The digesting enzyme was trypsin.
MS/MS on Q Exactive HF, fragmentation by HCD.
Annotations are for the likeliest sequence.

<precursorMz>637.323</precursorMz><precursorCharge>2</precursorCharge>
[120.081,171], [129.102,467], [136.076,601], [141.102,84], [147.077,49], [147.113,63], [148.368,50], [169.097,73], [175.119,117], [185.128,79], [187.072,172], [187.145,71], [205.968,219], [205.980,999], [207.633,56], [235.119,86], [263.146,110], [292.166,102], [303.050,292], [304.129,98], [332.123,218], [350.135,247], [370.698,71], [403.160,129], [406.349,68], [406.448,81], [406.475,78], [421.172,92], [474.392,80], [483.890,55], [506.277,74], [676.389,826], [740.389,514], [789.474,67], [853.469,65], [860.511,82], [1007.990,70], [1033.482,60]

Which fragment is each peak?
175.119: y1 +R
506.277: y4 +AIM(ox)
740.389: y6 +PH
370.698: y6++
853.469: y7 +L
187.072: b2 +EG
350.135: b3 +Y
421.172: b4 +A
676.389: y6-CH4SO
789.474: y7-CH4SO
860.511: y8-CH4SO
332.123: b3-H2O
403.160: b4-H2O
136.076: imm Y

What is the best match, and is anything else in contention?
EGYALPHAIM(ox)R - 99%